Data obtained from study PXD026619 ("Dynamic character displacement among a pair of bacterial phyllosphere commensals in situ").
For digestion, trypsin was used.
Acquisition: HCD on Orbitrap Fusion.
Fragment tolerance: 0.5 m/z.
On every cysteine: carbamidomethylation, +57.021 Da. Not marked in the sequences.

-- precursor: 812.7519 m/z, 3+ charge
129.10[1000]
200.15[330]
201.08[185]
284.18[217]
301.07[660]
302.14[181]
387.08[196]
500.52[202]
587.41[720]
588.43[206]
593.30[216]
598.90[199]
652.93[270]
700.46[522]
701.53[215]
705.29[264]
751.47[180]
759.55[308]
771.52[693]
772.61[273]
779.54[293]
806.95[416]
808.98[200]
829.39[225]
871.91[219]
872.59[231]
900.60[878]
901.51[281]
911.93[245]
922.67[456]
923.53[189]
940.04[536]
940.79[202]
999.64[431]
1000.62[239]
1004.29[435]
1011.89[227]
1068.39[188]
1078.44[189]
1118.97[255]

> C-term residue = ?
The residue is arginine (R).

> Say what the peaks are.
587.41	y5
700.46	y6 +L
771.52	y7 +A
900.60	y8 +E
999.64	y9 +V
500.52	y9++
779.54	y14++
871.91	y16++ +GQ
922.67	y17++ +T
1004.29	y18++ +Y
1068.39	y19++ +E
1118.97	y20++ +T
200.15	b2 +AK
301.07	b3 +T
593.30	b5 +EY
751.47	b7 +TG
598.90	b11++
284.18	b3-NH3
806.95	precursor-H2O+++
588.43	y5 13C
701.53	y6 13C
772.61	y7 13C
901.51	y8 13C
1000.62	y9 13C

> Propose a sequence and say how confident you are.
1. AKTEYTGQSDDQLVEALGNLKR [almost certain]

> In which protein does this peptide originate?
Large ribosomal subunit protein uL29 (rpmC, A0A147J9P6, Sphingomonas sanguinis), residues 2 to 23.

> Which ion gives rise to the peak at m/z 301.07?
At m/z 301.07: b3, corresponding to the first 3 residues (AKT), charge 1+.